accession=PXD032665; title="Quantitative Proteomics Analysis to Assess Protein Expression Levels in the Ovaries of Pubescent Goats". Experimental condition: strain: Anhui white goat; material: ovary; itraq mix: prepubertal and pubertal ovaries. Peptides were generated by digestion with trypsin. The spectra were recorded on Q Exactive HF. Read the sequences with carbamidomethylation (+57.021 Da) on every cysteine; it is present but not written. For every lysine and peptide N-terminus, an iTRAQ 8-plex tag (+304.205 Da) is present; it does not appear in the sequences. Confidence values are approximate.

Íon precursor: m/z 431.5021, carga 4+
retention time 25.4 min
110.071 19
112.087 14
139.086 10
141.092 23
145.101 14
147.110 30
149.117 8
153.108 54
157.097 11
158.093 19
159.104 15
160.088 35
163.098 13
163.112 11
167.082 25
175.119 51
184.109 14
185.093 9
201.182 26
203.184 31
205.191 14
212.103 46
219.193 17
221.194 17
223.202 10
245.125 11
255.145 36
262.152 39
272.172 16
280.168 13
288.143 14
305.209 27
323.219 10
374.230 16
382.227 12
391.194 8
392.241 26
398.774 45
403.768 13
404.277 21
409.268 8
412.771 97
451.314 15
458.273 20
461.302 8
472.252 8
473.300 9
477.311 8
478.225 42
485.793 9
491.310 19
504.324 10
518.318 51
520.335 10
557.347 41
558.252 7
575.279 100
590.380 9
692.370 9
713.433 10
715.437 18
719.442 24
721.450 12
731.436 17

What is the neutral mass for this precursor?
A neutral mass of 1721.979 Da follows from (m/z − 1.00728) × 4.

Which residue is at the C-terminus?
Residue: arginine (R).

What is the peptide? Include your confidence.
1. SKPNLPSESR | 0.99

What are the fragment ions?
  175.119 y1
  262.152 y2
  391.194 y3
  478.225 y4
  575.279 y5
  288.143 y5(2+)
  392.241 b1
  412.771 b2(2+)
  461.302 b3(2+)
  518.318 b4(2+)
  731.436 b8(2+)
  158.093 y1-NH3
  245.125 y2-NH3
  558.252 y5-NH3
  403.768 b2-H2O(2+)
  112.087 immonium R-NH3